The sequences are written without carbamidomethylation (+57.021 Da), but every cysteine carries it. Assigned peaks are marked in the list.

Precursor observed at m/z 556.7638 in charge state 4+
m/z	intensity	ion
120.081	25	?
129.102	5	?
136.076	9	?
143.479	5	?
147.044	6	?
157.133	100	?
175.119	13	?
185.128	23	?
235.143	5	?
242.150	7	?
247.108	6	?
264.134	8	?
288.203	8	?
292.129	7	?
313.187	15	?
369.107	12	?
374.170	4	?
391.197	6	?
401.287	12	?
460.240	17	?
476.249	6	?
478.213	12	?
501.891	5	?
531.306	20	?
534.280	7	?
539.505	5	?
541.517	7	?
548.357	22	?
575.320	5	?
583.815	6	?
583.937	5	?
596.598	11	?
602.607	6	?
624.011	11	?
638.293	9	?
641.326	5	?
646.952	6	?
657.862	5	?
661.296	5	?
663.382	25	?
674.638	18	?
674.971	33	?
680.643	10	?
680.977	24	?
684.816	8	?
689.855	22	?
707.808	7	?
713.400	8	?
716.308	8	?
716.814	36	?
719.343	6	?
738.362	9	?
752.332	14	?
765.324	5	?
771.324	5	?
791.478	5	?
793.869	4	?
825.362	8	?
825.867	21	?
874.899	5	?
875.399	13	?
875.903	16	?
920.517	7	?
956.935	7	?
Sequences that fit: unidentified
Neutral mass: 2223.026 Da

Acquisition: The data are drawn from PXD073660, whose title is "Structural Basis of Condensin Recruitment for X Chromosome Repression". The sample under study is from Caenorhabditis elegans. Experimental condition: treatment: BS3 cross-linking; dose: 0.5 mM BS3; extract: in-gel trypsin digest of cross-linked bands. Digestion of the proteins employed trypsin. Instrument | Orbitrap Ascend.